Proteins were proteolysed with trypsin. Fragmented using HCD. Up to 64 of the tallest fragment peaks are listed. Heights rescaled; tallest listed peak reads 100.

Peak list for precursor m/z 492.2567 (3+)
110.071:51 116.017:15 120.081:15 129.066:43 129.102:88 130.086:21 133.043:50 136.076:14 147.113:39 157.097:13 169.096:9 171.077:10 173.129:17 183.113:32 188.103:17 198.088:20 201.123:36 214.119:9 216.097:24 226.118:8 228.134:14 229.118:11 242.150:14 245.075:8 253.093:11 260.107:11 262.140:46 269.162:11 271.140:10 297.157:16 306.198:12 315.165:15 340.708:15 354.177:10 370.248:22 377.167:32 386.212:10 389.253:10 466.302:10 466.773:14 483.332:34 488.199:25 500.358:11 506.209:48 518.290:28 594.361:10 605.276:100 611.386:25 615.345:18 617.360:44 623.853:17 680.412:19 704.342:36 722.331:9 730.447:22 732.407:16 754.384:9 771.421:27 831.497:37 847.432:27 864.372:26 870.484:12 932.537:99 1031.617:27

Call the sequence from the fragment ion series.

Precursor: m/z 492.2567; charge: 3+; neutral mass: 1473.748 Da.

The y series is read from the C-terminus and starts from water plus a proton (19.018):
y1 147.113: +128.095 = K
y2 262.140: +115.027 = D
y3 377.167: +115.027 = D
y4 506.209: +129.042 = E
y5 605.276: +99.067 = V
y6 704.342: +99.066 = V
y7 864.372: +160.030 = C(+57.02)
Final y -> MH+: 610.38 = a gap of unknown composition

Here is the b series, read from the N-terminus and starting from a proton (1.007):
b(n) 370.248: +369.241 = a gap of unknown composition
b(n) 483.332: +113.084 = L/I
b(n) 611.386: +128.054 = Q
b(n) 771.421: +160.035 = C(+57.02)
b(n) 870.484: +99.063 = V

The steps fix <369.241>LQC(cam)VVEDDK, where a mass stands for residues that they leave open. Leu and Ile weigh the same, so both are written L.

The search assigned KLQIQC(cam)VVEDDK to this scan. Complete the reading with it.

Gap 369.241 -> KLQ (369.238)
Whole peptide: calculated 1473.750 Da, measured 1473.748.

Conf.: secure, 99%
Marked peaks:
129.102,y1-H2O
130.086,y1-NH3
133.043,immonium C(cam)
147.113,y1
262.140,y2
306.198,b5^2
370.248,b3
377.167,y3
386.212,b6^2
466.302,b4-NH3
483.332,b4
488.199,y4-H2O
506.209,y4
594.361,b5-NH3
605.276,y5
611.386,b5
704.342,y6
754.384,b6-NH3
771.421,b6
864.372,y7
870.484,b7
Looks chimeric with: AGVNTVTTLVENKK (3+, m/z 491.95): b2 129.066, b3 228.134, y3 389.253, y4 518.290, y5 617.360, y6 730.447, y7 831.497, y8 932.537